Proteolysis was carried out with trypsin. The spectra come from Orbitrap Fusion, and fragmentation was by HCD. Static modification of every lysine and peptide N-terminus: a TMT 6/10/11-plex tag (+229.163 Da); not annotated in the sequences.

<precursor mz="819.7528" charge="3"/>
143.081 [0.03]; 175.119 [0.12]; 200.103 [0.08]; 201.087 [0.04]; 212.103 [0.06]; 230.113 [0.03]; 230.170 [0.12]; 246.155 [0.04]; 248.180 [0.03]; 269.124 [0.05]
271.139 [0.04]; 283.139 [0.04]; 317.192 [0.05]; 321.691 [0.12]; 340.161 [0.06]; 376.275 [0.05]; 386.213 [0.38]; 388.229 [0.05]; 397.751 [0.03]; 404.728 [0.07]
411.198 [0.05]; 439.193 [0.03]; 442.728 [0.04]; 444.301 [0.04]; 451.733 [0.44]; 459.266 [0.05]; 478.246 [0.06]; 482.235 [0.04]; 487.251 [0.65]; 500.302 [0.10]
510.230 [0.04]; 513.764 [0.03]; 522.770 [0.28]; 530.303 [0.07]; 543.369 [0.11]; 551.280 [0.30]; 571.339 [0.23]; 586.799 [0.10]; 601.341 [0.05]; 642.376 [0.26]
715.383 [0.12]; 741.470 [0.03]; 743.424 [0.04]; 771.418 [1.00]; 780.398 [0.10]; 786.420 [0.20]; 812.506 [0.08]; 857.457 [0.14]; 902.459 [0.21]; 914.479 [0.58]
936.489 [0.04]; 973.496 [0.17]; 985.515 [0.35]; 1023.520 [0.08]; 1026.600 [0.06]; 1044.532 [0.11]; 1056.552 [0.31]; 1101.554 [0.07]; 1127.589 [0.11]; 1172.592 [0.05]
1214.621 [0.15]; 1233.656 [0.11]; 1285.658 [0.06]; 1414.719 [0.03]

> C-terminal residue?
R (arginine).

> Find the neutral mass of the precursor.
A neutral mass of 2456.237 Da follows from (m/z − 1.00728) × 3.

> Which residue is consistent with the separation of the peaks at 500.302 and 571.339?
Spacing 71.037 -> alanine (A), residue mass 71.037.

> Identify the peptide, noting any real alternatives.
AAGAAAEMAAGAASAAAGAANAAAAAAR
Conf.: high, 99%

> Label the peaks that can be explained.
AA internal at 143.081; y1 at 175.119; AGA internal at 200.103; AE internal at 201.087; AAS-H2O internal at 212.103; AAS internal at 230.113; intact tag at 230.170; y2 at 246.155; AGAA internal at 271.139; y3 at 317.192; y4 at 388.229; y5 at 459.266; b4 at 500.302; y6 at 530.303; b5 at 571.339; y7 at 601.341; b6 at 642.376; y8 at 715.383; a7 at 743.424; b7 at 771.418; y9 at 786.420; y10 at 857.457; b8 at 902.459; y11 at 914.479; b9 at 973.496; y12 at 985.515; b10 at 1044.532; y13 at 1056.552; b11 at 1101.554; y14 at 1127.589; b12 at 1172.592; y15 at 1214.621; y16 at 1285.658